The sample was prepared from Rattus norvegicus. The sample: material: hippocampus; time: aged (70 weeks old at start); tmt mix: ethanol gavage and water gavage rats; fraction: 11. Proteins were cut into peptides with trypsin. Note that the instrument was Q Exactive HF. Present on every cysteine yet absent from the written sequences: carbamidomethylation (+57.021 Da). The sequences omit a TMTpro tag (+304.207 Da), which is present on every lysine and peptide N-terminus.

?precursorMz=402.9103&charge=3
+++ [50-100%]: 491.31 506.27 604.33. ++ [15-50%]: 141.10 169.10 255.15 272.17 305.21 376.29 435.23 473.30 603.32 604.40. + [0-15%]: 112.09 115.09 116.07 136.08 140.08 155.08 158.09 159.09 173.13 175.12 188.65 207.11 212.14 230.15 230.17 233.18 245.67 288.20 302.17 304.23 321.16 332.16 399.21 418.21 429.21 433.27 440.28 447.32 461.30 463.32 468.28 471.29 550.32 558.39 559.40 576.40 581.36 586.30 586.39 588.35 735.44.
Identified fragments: 491.31: b2; 506.27: y4; 473.30: b2-H2O; 603.32: y5; 255.15: y2-NH3; 435.23: y3; 272.17: y2; 169.10: internal-PA; 604.40: b3; 141.10: internal-PA-CO; 376.29: a1; 305.21: tag ion; 175.12: y1; 576.40: a3; 302.17: y5++; 463.32: a2; 136.08: imm. Y; 586.39: b3-H2O; 418.21: y3-NH3; 332.16: internal-PAY; 586.30: y5-NH3; 158.09: y1-NH3; 112.09: imm. R-NH3; 429.21: internal-PAYP
Best hit: VSLPAYPR
How sure: 99%
Modifications: only the fixed ones
Formula: C50[13C]7H92N12[15N]2O14
Calculated monoisotopic mass: 1205.7093 Da
Share of listed intensity explained: 78%
From protein: Neurocan core protein (Ncan, P55067)
Neutral mass: 1205.709 Da
Order not shown by the fragments: V1-S2